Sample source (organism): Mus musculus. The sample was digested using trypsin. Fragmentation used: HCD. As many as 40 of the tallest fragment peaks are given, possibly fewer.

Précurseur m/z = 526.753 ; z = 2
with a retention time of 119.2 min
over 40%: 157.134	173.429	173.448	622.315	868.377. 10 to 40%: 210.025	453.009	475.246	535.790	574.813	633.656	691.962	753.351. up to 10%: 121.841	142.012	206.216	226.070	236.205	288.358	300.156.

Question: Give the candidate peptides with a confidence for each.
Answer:
#1 ALDMFNWR [99%]

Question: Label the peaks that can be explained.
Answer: 157.134 -> a2 | 300.156 -> b3 | 475.246 -> y3 | 622.315 -> y4 | 753.351 -> y5 | 868.377 -> y6

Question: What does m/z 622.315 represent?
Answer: The peak at m/z 622.315 belongs to y4, i.e. the last 4 residues (FNWR), charge 1+.

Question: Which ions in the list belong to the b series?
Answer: b3.

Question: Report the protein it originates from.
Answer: Intraflagellar transport protein 140 homolog (Ift140, E9PY46), residues 180 to 187.

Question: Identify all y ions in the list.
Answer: y3, y4, y5 and y6.